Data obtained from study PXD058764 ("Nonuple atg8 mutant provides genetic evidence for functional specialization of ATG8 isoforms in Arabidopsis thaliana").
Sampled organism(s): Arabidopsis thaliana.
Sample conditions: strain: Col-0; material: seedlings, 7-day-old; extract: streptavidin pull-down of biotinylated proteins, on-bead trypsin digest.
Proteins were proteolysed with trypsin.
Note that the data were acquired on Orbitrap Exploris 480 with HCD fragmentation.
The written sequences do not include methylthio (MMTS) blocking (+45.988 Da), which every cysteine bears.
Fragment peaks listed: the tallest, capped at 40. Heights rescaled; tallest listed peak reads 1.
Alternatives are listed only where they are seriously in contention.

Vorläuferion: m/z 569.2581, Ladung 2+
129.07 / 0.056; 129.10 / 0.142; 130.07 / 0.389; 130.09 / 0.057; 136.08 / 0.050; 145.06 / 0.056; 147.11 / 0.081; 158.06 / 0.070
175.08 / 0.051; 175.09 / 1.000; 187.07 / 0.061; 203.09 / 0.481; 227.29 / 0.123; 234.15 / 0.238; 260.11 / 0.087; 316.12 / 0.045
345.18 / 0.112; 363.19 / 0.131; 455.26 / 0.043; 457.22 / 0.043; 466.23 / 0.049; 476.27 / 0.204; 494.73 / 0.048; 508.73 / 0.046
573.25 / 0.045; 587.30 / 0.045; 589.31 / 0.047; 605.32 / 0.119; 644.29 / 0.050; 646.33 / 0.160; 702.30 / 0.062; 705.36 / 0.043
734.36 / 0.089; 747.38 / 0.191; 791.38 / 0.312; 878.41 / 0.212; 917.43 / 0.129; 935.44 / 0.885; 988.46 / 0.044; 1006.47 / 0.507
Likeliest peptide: MAGSGEELESK 99%
Neutral mass: 1136.502 Da; Stretches of unproven order: none
Peak identities:
129.07 / 0.056 internal AG; 129.10 / 0.142 y1-H2O; 130.07 / 0.389 unassigned; 130.09 / 0.057 y1-NH3; 136.08 / 0.050 unassigned; 145.06 / 0.056 internal GS; 147.11 / 0.081 y1; 158.06 / 0.070 unassigned
175.08 / 0.051 unassigned; 175.09 / 1.000 a2; 187.07 / 0.061 internal GE; 203.09 / 0.481 b2; 227.29 / 0.123 unassigned; 234.15 / 0.238 y2; 260.11 / 0.087 b3; 316.12 / 0.045 internal GEE
345.18 / 0.112 y3-H2O; 363.19 / 0.131 y3; 455.26 / 0.043 unassigned; 457.22 / 0.043 unassigned; 466.23 / 0.049 unassigned; 476.27 / 0.204 y4; 494.73 / 0.048 y10-H2O^2; 508.73 / 0.046 unassigned
573.25 / 0.045 unassigned; 587.30 / 0.045 y5-H2O; 589.31 / 0.047 unassigned; 605.32 / 0.119 y5; 644.29 / 0.050 unassigned; 646.33 / 0.160 unassigned; 702.30 / 0.062 unassigned; 705.36 / 0.043 unassigned
734.36 / 0.089 y6; 747.38 / 0.191 unassigned; 791.38 / 0.312 y7; 878.41 / 0.212 y8; 917.43 / 0.129 y9-H2O; 935.44 / 0.885 y9; 988.46 / 0.044 y10-H2O; 1006.47 / 0.507 y10